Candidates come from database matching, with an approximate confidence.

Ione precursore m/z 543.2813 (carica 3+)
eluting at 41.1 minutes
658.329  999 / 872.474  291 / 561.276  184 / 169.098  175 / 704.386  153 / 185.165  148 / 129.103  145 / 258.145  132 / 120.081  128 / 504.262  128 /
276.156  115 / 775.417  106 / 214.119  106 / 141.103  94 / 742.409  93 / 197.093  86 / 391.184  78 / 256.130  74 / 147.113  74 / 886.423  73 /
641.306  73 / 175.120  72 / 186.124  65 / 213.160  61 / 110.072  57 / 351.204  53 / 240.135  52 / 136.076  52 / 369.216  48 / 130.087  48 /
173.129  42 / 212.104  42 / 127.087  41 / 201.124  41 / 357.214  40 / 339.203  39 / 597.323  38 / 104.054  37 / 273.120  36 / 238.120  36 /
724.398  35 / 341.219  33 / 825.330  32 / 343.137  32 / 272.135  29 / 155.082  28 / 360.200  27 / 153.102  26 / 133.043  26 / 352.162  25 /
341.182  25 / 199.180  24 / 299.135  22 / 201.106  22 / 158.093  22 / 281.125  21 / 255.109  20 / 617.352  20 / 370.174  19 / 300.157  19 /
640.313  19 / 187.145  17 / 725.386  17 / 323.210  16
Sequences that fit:
  VIGSITGNPMPGGSANR	99%
Modifications: none | Molecular formula: C67H114N22O23S | Calculated monoisotopic mass: 1626.8148 Da | Error: +4.5 ppm | Neutral mass: 1626.822 Da | Order taken from the database: V1-I2, G3-S4, I5-N8, P9-M10, G12-S14, A15-N16
Identified fragments:
658.329  999 <y7> / 872.474  291 <unknown> / 561.276  184 <y6> / 169.098  175 <unknown> / 704.386  153 <unknown> / 185.165  148 <a2> / 129.103  145 <unknown> / 258.145  132 <IGS internal> / 120.081  128 <unknown> / 504.262  128 <unknown> /
276.156  115 <unknown> / 775.417  106 <unknown> / 214.119  106 <unknown> / 141.103  94 <unknown> / 742.409  93 <b8> / 197.093  86 <unknown> / 391.184  78 <unknown> / 256.130  74 <unknown> / 147.113  74 <unknown> / 886.423  73 <y9> /
641.306  73 <y7-NH3> / 175.120  72 <y1> / 186.124  65 <unknown> / 213.160  61 <b2> / 110.072  57 <unknown> / 351.204  53 <unknown> / 240.135  52 <IGS-H2O internal> / 136.076  52 <unknown> / 369.216  48 <unknown> / 130.087  48 <unknown> /
173.129  42 <SI-CO internal> / 212.104  42 <NP internal> / 127.087  41 <PG-CO internal> / 201.124  41 <SI internal> / 357.214  40 <b4> / 339.203  39 <b4-H2O> / 597.323  38 <unknown> / 104.054  37 <imm. M> / 273.120  36 <TGN internal> / 238.120  36 <unknown> /
724.398  35 <b8-H2O> / 341.219  33 <unknown> / 825.330  32 <unknown> / 343.137  32 <unknown> / 272.135  29 <y2-NH3> / 155.082  28 <PG internal> / 360.200  27 <y3> / 153.102  26 <unknown> / 133.043  26 <unknown> / 352.162  25 <unknown> /
341.182  25 <unknown> / 199.180  24 <unknown> / 299.135  22 <PGGS internal> / 201.106  22 <unknown> / 158.093  22 <y1-NH3> / 281.125  21 <unknown> / 255.109  20 <TGN-H2O internal> / 617.352  20 <unknown> / 370.174  19 <TGNP internal> / 300.157  19 <unknown> /
640.313  19 <y7-H2O> / 187.145  17 <unknown> / 725.386  17 <b8-NH3> / 323.210  16 <unknown>
Probable second peptide in the scan: VNPASIIDEK, charge 2, m/z 543.30; its peaks: y1 147.113, b2 214.119, y2 276.156, y3 391.184, y5 617.352, y6 704.386, y7 775.417, y8 872.474

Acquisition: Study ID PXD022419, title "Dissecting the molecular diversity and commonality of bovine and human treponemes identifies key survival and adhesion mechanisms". Experimental condition: material: cell pellet. Digestion protease: trypsin. Instrument: Q Exactive.